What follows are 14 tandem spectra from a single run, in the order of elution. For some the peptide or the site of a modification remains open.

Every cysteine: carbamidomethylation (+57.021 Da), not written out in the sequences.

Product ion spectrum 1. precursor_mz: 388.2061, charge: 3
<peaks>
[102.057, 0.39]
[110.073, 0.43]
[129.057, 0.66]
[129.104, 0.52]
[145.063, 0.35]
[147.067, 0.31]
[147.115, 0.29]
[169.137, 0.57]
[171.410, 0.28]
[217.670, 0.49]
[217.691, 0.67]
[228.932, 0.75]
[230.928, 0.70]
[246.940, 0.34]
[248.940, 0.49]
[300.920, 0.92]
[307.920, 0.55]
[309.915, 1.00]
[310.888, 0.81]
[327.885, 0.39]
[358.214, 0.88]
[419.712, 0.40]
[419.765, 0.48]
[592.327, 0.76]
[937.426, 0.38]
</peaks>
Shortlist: no reliable match

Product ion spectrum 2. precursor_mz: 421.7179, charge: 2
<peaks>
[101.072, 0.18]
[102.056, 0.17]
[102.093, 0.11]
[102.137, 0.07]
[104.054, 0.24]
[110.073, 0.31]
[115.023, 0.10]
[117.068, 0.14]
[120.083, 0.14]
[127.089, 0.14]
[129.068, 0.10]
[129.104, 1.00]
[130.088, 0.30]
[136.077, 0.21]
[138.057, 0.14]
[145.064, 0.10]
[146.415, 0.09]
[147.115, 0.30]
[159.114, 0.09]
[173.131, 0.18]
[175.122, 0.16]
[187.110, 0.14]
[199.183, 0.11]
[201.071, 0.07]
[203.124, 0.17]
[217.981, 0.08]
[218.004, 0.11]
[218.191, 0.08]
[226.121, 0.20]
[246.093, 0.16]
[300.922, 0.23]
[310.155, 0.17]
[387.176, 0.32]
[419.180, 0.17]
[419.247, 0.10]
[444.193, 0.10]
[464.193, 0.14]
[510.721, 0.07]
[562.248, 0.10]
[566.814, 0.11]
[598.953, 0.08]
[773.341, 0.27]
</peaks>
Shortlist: unidentified

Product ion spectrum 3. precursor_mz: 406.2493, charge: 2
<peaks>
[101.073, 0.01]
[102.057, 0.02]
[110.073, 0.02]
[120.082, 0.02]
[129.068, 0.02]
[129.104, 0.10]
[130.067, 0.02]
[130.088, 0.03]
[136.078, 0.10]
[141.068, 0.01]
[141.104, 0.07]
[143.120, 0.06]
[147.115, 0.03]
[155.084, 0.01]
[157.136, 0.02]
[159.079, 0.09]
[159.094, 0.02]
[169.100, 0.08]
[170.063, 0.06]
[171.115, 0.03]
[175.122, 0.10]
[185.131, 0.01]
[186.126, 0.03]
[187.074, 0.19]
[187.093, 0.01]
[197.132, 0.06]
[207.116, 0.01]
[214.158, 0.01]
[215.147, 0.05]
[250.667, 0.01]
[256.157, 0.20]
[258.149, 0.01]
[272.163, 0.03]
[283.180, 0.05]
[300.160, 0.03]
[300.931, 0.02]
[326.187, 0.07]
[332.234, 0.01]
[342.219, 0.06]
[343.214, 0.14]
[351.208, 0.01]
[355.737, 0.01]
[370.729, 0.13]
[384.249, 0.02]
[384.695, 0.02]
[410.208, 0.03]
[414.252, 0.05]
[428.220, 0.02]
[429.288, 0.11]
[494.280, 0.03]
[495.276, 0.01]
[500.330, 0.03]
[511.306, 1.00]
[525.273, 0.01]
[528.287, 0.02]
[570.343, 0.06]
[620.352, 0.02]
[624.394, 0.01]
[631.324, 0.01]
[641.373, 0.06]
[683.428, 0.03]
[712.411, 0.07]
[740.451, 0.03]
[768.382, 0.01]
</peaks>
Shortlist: unidentified

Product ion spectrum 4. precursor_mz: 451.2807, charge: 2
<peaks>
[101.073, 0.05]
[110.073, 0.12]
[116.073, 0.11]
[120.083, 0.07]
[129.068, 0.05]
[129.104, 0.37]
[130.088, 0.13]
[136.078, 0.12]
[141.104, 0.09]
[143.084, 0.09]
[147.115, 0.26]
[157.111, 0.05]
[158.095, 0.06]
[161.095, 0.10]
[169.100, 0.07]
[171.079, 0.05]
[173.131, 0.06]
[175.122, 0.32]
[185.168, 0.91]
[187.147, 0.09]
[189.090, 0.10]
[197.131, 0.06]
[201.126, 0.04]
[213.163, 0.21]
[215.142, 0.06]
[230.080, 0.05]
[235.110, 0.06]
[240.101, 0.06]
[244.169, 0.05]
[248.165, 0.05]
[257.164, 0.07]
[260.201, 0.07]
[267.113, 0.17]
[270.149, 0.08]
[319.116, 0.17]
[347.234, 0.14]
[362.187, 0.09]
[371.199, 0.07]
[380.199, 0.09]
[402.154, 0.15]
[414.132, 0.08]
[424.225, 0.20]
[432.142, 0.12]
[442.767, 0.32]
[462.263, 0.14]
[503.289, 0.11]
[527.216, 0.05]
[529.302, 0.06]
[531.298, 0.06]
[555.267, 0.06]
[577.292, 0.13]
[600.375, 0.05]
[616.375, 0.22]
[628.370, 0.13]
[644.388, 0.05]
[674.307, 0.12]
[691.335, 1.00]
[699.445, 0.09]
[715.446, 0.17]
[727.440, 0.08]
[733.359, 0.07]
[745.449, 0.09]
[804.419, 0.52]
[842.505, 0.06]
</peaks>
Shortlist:
1) RAMIGVVR [moderate]
Explained peaks: precursor-17^2 442.767; y1 175.122; b6 628.370; y7 745.449; a7 699.445; b7 727.440; y2-17 257.164; y1-17 158.095; b5 529.302; y1-18 157.111; a6 600.375
Looks chimeric with: VLNDDSLK/2 at m/z 452.25, with y1 147.115; b2 213.163; y2 260.201; y3 347.234; y4 462.263; y5 577.292; y6 691.335; y7 804.419

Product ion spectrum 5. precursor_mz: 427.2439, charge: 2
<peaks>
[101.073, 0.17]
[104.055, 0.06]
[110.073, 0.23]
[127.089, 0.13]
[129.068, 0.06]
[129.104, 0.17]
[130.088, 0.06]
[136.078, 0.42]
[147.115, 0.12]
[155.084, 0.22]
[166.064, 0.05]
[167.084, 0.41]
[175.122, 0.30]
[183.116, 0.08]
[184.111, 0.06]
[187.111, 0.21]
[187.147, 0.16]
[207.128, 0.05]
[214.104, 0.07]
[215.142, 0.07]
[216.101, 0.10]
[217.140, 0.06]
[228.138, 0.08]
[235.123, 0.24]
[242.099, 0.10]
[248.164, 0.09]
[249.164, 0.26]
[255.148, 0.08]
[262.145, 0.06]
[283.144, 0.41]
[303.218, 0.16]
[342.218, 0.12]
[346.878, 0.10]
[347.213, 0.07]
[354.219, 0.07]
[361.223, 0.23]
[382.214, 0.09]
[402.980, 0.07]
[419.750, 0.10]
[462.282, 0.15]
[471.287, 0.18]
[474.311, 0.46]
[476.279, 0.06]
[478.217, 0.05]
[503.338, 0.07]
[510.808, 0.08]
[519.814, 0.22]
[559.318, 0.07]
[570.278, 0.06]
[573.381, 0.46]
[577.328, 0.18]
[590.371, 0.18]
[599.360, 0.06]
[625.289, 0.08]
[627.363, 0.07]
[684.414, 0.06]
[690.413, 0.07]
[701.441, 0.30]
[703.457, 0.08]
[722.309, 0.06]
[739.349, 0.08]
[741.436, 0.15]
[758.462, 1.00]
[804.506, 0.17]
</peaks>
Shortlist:
1) YIESITK [weak]
Explained peaks: Y immonium 136.078; a2 249.164; y5 577.328; y1 147.115; y2 248.164; y5-18 559.318; y6 690.413; y1-17 130.088

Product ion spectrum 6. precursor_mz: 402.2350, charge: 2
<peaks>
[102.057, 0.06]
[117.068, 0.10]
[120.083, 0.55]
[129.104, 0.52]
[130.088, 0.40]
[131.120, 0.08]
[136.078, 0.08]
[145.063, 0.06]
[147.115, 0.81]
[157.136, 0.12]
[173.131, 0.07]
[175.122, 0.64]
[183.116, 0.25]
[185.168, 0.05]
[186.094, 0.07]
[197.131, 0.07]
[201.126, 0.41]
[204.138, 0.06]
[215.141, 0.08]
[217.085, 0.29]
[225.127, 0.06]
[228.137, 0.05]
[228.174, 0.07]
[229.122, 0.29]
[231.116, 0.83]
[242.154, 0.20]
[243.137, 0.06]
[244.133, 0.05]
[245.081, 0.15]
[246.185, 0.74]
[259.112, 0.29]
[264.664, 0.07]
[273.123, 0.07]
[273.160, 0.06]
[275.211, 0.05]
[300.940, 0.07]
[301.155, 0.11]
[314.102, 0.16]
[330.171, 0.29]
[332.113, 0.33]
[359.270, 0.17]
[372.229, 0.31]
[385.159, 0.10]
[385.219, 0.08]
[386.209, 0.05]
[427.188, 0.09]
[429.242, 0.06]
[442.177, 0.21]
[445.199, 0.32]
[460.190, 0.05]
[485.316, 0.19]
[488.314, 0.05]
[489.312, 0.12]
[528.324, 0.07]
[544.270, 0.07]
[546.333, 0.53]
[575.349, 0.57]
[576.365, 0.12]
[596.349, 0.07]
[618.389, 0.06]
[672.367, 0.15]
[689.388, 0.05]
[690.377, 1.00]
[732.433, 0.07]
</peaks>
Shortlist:
1) LDSELVK [strong]
Calculated mass: 802.4436 Da | Precursor mass error: +14.7 ppm | Residues the ladder does not order: none
Explained peaks: y6 690.377; y1 147.115; y2 246.185; y5 575.349; y1-18 129.104; a2 201.126; y1-17 130.088; internal DSE 332.113; b4 445.199; b2 229.122; internal SEL 330.171; y3 359.270; internal DSE-18 314.102; y6-18 672.367; b4-18 427.188; y2-18 228.174; internal SELV 429.242; E immonium 102.057; y4 488.314

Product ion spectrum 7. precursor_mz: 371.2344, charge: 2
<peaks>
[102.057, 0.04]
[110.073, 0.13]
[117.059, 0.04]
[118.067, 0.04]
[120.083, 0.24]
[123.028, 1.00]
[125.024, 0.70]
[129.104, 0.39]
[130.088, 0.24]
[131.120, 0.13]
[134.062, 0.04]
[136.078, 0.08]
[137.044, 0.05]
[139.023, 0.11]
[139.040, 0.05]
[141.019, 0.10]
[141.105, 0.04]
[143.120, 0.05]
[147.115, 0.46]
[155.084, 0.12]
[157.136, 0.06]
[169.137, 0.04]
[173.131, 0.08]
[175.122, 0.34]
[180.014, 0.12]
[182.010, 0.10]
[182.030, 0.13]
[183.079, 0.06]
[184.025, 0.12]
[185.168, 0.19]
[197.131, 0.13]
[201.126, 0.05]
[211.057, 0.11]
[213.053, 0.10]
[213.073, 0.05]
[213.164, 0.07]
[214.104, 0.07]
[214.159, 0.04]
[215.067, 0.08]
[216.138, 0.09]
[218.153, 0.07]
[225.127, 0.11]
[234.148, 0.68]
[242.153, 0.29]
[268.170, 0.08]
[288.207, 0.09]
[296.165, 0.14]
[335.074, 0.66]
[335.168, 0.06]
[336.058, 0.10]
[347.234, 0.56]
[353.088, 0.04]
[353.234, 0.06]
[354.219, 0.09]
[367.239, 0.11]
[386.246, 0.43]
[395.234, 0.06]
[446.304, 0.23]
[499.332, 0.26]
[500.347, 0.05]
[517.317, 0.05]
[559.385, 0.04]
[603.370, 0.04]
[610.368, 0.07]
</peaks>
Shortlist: unidentified

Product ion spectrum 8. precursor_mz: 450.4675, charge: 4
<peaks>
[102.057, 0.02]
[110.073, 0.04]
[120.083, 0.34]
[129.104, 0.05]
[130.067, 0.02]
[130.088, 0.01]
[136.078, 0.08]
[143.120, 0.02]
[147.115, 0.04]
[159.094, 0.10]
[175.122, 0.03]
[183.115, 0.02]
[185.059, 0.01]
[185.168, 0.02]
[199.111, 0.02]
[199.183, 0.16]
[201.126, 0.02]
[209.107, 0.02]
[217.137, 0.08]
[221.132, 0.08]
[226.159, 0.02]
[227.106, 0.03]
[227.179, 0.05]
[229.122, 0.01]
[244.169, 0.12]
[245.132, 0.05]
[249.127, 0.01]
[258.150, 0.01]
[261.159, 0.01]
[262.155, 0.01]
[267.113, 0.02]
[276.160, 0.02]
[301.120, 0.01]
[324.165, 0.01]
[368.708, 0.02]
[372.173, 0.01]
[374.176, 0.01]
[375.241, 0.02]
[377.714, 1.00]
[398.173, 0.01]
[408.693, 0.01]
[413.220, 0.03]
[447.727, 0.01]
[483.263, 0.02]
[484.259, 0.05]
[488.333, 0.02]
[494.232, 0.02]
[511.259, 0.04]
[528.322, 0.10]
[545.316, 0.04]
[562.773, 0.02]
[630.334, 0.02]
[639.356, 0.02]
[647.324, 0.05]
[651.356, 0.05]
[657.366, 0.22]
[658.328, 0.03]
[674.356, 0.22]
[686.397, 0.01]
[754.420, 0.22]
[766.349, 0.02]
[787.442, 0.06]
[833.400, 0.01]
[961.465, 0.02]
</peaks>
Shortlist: none found

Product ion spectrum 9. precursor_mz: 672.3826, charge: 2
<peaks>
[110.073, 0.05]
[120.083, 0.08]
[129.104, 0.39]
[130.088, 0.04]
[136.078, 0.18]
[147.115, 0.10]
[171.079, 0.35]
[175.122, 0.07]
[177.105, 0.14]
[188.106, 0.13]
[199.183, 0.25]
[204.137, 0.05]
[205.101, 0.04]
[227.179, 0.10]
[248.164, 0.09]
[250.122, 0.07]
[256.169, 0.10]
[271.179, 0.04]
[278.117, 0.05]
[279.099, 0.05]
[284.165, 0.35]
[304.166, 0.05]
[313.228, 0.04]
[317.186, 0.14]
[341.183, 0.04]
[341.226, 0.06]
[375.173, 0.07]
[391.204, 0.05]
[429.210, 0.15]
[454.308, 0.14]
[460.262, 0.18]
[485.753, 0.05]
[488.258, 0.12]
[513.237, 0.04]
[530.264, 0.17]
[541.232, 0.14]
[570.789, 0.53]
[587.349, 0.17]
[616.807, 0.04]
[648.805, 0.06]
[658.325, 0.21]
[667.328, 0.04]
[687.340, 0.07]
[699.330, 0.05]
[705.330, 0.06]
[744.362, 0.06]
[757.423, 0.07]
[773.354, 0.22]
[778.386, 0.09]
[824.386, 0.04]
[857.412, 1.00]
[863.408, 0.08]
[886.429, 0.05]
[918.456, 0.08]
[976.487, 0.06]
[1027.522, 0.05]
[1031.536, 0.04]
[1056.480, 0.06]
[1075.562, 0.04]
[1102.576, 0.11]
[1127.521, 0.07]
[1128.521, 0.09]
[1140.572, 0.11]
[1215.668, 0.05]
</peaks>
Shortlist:
1) KLAITDDPIETK [strong]
Calculated mass: 1342.7344 Da | Precursor mass error: +12.1 ppm | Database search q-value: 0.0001 | Residues the ladder does not order: T5-D7, P8-E10
Explained peaks: y1-18 129.104; y5 587.349; y10 1102.576; y1 147.115; y2 248.164; y8 918.456; b7 757.423; y11 1215.668; y9 1031.536; b3 313.228; y1-17 130.088

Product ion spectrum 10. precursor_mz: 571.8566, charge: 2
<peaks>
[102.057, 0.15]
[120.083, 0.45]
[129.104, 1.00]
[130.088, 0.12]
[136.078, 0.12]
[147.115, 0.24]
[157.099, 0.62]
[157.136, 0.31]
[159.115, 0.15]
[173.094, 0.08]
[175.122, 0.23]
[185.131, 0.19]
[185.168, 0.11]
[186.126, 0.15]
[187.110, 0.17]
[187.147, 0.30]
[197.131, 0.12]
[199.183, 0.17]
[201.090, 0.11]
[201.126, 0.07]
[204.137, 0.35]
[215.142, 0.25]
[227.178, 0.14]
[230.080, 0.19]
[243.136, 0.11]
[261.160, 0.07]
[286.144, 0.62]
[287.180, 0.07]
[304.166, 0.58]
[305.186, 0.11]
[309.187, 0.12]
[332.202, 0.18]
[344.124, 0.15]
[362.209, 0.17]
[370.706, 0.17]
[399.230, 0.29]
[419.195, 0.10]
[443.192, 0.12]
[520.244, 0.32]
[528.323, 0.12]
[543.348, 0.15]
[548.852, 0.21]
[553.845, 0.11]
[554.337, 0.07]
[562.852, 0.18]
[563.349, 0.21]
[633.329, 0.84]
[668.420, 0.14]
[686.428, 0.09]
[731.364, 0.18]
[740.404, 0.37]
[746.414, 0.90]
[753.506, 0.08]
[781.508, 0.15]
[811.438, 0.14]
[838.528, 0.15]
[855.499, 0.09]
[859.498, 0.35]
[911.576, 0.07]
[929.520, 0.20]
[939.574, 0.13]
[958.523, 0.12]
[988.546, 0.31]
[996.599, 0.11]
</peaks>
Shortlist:
1) KGDKVQVLAGK [weak]
Explained peaks: y1-18 129.104; y2 204.137; y1 147.115; precursor-17^2 563.349; precursor-18^2 562.852; y2-17 187.110; b2 186.126; b9 939.574; b5 528.323; y1-17 130.088; b10 996.599; a9 911.576
Looks chimeric with: GVEIILTDER/2 at m/z 572.82, with b2 157.099; y1 175.122; b3 286.144; y2 304.166; b4 399.230; y3 419.195; y4 520.244; y5 633.329; y6 746.414; y7 859.498; y8 988.546

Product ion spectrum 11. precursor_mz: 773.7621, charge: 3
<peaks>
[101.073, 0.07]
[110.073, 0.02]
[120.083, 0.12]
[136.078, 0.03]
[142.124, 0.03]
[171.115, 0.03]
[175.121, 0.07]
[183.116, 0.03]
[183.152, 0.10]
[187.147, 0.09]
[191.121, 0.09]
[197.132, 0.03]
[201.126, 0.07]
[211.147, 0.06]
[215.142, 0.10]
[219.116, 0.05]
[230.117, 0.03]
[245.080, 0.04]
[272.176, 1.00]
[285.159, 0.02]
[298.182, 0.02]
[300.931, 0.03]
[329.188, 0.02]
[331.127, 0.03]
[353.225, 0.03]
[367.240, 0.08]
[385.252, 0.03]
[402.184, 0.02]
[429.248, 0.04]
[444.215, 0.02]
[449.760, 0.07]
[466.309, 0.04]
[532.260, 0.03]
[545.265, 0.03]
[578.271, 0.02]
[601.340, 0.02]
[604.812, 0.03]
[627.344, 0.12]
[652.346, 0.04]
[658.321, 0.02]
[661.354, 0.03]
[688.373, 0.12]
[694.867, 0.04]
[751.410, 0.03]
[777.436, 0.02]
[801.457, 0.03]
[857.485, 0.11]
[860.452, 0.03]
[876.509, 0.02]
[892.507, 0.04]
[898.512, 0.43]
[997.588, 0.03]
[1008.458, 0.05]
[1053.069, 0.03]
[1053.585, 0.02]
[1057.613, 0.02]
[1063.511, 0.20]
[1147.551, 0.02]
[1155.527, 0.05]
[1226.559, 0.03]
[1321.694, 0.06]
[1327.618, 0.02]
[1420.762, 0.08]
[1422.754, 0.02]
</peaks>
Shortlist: no reliable match

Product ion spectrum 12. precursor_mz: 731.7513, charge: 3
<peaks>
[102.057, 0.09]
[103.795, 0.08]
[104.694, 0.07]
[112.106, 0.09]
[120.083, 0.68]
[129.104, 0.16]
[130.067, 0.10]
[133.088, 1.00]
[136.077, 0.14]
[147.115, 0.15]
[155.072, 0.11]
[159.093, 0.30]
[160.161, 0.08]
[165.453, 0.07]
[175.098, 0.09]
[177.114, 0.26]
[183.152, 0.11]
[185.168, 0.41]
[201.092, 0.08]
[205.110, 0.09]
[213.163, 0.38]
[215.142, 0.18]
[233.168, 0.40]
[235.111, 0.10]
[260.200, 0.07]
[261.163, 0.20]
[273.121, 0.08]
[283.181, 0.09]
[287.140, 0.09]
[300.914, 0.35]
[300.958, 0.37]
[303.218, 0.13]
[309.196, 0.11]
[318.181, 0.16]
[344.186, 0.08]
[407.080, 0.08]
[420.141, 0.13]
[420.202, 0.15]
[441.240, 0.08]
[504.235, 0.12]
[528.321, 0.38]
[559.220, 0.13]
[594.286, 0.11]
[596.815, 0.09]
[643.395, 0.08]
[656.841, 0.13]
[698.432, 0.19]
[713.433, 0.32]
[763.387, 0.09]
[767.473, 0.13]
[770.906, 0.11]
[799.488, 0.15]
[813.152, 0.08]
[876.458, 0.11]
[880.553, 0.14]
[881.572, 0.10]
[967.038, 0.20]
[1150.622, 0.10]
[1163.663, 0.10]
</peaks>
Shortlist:
1) FLGFEQVFKNALTGLPIGGGK [strong]
Calculated mass: 2192.1994 Da | Precursor mass error: +14.9 ppm | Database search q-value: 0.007 | Residues the ladder does not order: F1-L2, F4-E5, Q6-L12, G14-L15, P16-G18
Explained peaks: F immonium 120.083; a2 233.168; y6 528.321; b18^2 967.038; b2 261.163; y8 698.432; y1-18 129.104; b3 318.181; y1 147.115; y9 799.488; b5 594.286; E immonium 102.057; b10-18^2 596.815

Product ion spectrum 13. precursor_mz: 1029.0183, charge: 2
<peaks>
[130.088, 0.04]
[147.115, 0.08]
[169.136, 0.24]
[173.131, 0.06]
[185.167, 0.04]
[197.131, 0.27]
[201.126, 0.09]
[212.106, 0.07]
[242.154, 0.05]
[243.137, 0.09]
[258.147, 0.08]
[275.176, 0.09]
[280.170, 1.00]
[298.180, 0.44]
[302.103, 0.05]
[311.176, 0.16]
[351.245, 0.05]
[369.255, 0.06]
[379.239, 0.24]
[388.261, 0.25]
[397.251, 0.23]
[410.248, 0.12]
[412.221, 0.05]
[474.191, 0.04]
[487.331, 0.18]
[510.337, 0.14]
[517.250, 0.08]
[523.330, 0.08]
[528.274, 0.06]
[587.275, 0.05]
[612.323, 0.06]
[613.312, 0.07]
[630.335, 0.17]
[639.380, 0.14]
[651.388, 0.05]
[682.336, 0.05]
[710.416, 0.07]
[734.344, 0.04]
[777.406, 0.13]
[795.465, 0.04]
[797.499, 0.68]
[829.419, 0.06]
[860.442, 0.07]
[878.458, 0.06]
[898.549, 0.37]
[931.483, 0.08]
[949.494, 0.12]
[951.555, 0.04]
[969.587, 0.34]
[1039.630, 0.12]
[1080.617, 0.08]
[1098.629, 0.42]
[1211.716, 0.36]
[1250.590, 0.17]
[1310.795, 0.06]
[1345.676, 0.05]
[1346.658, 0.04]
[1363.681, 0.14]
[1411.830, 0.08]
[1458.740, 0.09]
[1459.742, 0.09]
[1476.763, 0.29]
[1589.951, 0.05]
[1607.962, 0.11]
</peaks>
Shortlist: unassigned

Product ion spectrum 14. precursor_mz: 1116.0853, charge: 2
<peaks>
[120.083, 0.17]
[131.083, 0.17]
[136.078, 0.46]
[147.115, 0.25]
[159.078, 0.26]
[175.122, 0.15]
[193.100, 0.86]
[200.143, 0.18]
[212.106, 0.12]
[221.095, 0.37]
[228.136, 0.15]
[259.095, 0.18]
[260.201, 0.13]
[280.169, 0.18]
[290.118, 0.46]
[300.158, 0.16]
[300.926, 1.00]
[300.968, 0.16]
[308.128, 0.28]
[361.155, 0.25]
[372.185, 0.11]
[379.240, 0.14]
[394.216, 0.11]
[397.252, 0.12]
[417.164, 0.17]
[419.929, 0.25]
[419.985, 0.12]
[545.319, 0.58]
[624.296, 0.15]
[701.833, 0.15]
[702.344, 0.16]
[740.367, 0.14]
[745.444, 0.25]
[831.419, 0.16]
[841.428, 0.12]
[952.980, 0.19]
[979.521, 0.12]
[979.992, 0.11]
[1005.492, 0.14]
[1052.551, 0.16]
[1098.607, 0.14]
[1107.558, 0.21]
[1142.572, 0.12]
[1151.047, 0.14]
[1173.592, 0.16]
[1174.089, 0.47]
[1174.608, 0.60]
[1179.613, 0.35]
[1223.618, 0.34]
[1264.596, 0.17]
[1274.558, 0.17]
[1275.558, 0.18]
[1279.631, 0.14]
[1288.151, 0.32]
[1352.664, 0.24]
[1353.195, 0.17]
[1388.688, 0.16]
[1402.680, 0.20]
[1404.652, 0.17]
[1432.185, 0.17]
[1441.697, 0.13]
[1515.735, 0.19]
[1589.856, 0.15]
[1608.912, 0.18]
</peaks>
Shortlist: unidentified

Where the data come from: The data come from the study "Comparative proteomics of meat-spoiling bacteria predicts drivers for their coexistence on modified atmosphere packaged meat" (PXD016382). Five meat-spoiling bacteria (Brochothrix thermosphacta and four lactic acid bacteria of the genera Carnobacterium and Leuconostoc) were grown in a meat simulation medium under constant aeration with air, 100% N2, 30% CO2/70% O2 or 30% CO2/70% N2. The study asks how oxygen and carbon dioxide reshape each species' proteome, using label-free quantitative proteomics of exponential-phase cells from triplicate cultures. Sample details: material: bacterial cells; medium: meat simulation medium; time: exponential growth phase. enzyme=trypsin. Measured on Q Exactive HF-X (HCD).